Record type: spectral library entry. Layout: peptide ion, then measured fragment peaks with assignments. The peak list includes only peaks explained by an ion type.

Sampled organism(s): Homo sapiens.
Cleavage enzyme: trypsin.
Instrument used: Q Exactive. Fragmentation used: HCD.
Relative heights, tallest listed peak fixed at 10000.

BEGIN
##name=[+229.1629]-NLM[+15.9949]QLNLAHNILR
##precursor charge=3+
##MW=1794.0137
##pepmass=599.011
m/e	INTENSITY	Annotation
158.09	652	y1-NH3
175.12	4424	y1
181.11	391	internal AH-CO
200.14	1192	internal LN-CO
209.10	1725	internal AH
228.13	1809	internal LN
230.17	6304	intact tag
252.11	1858	internal HN
271.18	1140	y2-NH3
288.20	1003	y2
316.22	1170	a1
322.19	390	internal LAH
323.15	1143	internal AHN
326.70	2368	y5++
344.21	4077	b1
362.22	432	y6++
365.19	775	internal HNI
401.29	895	y3
429.30	2311	a2
436.23	1740	internal NLAH
457.30	10000	b2
478.28	761	internal HNIL
498.30	1143	y4-NH3
515.33	4004	y4
540.34	4094	b3-CH4SO
604.33	5820	b3
635.36	902	y5-NH3
652.39	5894	y5
668.39	4668	b4-CH4SO
704.40	710	a4
723.43	5903	y6
732.39	4199	b4
781.48	1054	b5-CH4SO
817.48	393	a5
836.51	3088	y7
845.48	515	b5
895.52	2037	b6-CH4SO
933.53	992	y8-NH3
950.55	3723	y8
959.52	1362	b6
1063.64	856	y9
1079.64	375	b8-CH4SO
END
Est. probability: 0.99

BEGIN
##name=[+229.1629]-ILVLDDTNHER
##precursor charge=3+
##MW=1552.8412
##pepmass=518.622
m/e	INTENSITY	Annotation
158.09	172	y1-NH3
175.12	2047	y1
185.16	160	internal LV-CO
213.16	104	internal LV
221.11	243	y3++
229.12	136	internal LD
230.17	4219	intact tag
249.10	102	internal HE-H2O
252.11	199	internal NH
267.11	290	internal HE
269.62	237	y4-NH3++
278.14	175	y4++
304.16	1075	y2
315.26	1721	a1
328.66	185	y5++
343.25	5366	b1
353.16	117	internal TNH
381.15	221	internal NHE
386.17	491	y6++
424.19	524	y3-NH3
428.34	627	a2
441.22	1322	y3
456.34	10000	b2
527.41	831	a3
538.24	560	y4-NH3
555.26	1266	y4
555.41	6792	b3
639.29	281	y5-NH3
656.31	2460	y5
668.49	768	b4
754.31	300	y6-NH3
771.34	1357	y6
783.52	1008	b5
868.35	189	y7-H2O
869.34	563	y7-NH3
886.36	1620	y7
898.55	769	b6
982.43	246	y8-NH3
999.45	433	y8
END
Est. probability: 0.99

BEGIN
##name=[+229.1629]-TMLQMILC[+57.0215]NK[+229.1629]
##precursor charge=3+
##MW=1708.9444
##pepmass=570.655
m/e	INTENSITY	Annotation
133.04	228	imm(C(cam))
230.17	3740	intact tag
317.17	294	y3-NH3++
325.68	172	y3++
331.22	722	b1
376.28	2966	y1
462.26	3071	b2
473.29	640	y2-NH3
490.32	3379	y2
547.35	713	a3
575.34	4014	b3
633.32	215	y3-NH3
650.35	4038	y3
675.40	1216	a4
703.40	10000	b4
763.43	2947	y4
806.45	922	a5
834.44	5864	b5
876.52	236	y5
947.52	989	b6
END
Est. probability: 0.99

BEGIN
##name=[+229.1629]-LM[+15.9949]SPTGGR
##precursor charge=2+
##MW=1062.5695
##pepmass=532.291
m/e	INTENSITY	Annotation
158.09	693	y1-NH3
175.12	817	y1
215.11	142	y2-NH3
230.17	3445	intact tag
272.14	403	y3-NH3
289.16	350	y3
315.26	1553	a1
343.25	1186	b1
373.18	267	y4-NH3
426.29	439	b2-CH4SO
470.24	348	y5-NH3
487.26	794	y5
490.29	138	b2
500.29	10000	p-CH4SO++
513.32	732	b3-CH4SO
557.27	135	y6-NH3
574.30	715	y6
577.32	281	b3
657.33	1027	y7-CH4SO
711.42	315	b5-CH4SO
768.45	319	b6-CH4SO
825.47	110	b7-CH4SO
END
Est. probability: 0.98